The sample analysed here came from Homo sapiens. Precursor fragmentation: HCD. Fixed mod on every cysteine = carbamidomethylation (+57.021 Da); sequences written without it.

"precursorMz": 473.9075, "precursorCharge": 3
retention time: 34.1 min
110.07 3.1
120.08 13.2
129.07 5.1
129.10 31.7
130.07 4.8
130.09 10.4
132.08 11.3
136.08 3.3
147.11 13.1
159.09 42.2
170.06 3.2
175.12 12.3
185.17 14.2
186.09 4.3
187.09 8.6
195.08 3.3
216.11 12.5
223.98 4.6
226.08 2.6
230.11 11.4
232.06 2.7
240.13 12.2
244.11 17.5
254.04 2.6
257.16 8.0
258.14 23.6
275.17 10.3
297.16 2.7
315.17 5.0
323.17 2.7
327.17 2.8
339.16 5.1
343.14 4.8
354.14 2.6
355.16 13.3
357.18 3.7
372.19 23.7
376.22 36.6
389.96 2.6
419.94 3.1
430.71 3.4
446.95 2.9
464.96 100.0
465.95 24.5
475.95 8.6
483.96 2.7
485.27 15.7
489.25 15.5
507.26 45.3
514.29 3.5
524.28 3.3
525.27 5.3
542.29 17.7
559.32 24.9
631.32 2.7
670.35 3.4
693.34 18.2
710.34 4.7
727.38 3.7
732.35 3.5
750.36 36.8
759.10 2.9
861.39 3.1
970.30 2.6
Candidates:
  KENLGQGWMTQK - almost certain, 99%
Elemental formula: C61H98N18O19S
Calculated mass: 1418.6976 Da
Source protein: Epoxide hydrolase 1 (EPHX1, P07099)
Protein's organism: Homo sapiens
Measured neutral mass: 1418.701 Da
Annotation: 129.10 (y1-H2O) | 130.09 (y1-NH3) | 147.11 (y1) | 159.09 (immonium W) | 186.09 (internal GQ) | 216.11 (internal GW-CO) | 230.11 (internal TQ) | 240.13 (b2-H2O) | 244.11 (internal GW) | 257.16 (y2-H2O) | 258.14 (b2) | 275.17 (y2) | 327.17 (b6-NH3^2+) | 355.16 (b3-NH3) | 357.18 (internal ENL) | 372.19 (b3) | 376.22 (y3) | 430.71 (y7-H2O^2+) | 485.27 (b4) | 489.25 (y4-H2O) | 507.26 (y4) | 524.28 (b5-H2O) | 525.27 (b5-NH3) | 542.29 (b5) | 670.35 (b6) | 693.34 (y5) | 710.34 (b7-NH3) | 727.38 (b7) | 732.35 (y6-H2O) | 750.36 (y6) | 861.39 (y7-NH3)